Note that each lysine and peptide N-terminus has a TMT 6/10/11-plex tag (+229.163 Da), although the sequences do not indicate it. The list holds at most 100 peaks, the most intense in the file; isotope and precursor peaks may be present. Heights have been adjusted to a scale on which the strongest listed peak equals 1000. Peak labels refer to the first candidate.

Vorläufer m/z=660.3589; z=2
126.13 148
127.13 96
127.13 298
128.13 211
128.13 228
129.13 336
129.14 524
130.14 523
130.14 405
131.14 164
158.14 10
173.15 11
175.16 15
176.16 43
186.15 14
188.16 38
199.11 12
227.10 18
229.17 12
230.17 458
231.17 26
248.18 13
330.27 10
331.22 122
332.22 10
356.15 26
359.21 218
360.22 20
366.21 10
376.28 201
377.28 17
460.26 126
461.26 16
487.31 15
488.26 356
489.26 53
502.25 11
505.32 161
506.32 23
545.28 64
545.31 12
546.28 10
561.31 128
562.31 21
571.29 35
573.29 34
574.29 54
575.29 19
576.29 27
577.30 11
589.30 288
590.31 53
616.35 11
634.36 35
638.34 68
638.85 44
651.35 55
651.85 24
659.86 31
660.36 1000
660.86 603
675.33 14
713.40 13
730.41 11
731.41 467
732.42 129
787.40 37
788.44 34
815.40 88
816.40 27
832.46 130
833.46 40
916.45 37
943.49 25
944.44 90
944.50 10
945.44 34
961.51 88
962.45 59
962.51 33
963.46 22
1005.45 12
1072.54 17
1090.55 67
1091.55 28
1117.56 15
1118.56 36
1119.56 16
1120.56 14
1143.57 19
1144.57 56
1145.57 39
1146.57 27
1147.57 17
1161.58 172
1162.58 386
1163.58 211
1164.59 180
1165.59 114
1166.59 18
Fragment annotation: 126.13 [reporter ion], 127.13 [reporter ion], 127.13 [reporter ion], 128.13 [reporter ion], 128.13 [reporter ion], 129.13 [reporter ion], 129.14 [reporter ion], 130.14 [reporter ion], 130.14 [reporter ion], 131.14 [reporter ion], 199.11 [internal-TP], 227.10 [internal-PE], 230.17 [intact tag], 231.17 [intact tag iso1], 331.22 [a(1)], 332.22 [a(1) iso1], 356.15 [internal-PEE], 359.21 [b(1)], 360.22 [b(1) iso1], 366.21 [y(4)^2], 376.28 [y(1)], 377.28 [y(1) iso1], 460.26 [a(2)], 461.26 [a(2) iso1], 487.31 [y(2)-H2O], 488.26 [b(2)], 489.26 [b(2) iso1], 505.32 [y(2)], 506.32 [y(2) iso1], 561.31 [a(3)], 562.31 [a(3) iso1], 571.29 [b(3)-H2O], 589.30 [b(3)], 590.31 [b(3) iso1], 616.35 [y(3)-H2O], 634.36 [y(3)], 651.35 [prec-H2O^2], 651.85 [prec-H2O^2 iso1], 660.36 [prec^2], 660.86 [prec^2 iso1], 713.40 [y(4)-H2O], 731.41 [y(4)], 732.42 [y(4) iso1], 787.40 [a(5)], 815.40 [b(5)], 816.40 [b(5) iso1], 832.46 [y(5)], 833.46 [y(5) iso1], 916.45 [a(6)], 943.49 [y(6)-H2O], 944.44 [b(6)], 944.50 [y(6)-H2O iso1], 945.44 [b(6) iso1], 961.51 [y(6)], 962.51 [y(6) iso1]
Assignment: EETPEEK
Certainty: confident
Close rivals: none in contention
Formula: C51[13C]8H96N10[15N]2O21; Share of listed intensity explained: 80%; Bond coverage: 6 of 6; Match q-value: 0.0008; Protein's organism: Drosophila melanogaster; Residues whose order the peaks leave open: none

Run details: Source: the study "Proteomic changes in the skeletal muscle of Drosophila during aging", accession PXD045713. The specimen is from Drosophila melanogaster. Recorded for this sample: run type: fraction series; strain: w1118; material: thorax (skeletal muscle), male; mixed conditions: age 1 week and 8 weeks; fraction: 13. Proteins were digested with trypsin. Instrument: Orbitrap Fusion, HCD.